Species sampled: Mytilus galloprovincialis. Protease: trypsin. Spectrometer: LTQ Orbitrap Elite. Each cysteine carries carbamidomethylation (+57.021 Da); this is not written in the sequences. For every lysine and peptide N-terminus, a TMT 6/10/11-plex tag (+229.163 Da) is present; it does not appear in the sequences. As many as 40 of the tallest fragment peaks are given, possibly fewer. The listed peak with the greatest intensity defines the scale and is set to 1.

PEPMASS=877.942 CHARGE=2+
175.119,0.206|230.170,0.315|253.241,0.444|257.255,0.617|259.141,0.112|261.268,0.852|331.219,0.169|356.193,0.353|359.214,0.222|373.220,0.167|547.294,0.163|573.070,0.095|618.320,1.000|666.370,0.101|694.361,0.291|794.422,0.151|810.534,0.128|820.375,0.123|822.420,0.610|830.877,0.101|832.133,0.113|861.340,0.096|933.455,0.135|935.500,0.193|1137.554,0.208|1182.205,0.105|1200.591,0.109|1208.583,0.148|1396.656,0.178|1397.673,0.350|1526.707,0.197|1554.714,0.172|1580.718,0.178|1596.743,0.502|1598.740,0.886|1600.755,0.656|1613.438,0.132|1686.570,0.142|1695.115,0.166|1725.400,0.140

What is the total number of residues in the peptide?
14 residues in total.

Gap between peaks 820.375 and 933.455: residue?
Between the peaks lies a gap of 113.080, matching leucine or isoleucine (L/I), for which the residue mass is 113.084.

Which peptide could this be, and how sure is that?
{"ESTFQLSDGSTPTR": "99%"}

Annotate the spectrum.
618.320  y6
822.420  b5
356.193  y3-NH3
230.170  tag ion
694.361  b4
359.214  b1
1137.554  b8
175.119  y1
935.500  b6
1396.656  y13
331.219  a1
373.220  y3
547.294  b3
794.422  a5
1208.583  y11
933.455  y9
820.375  y8
259.141  y2-NH3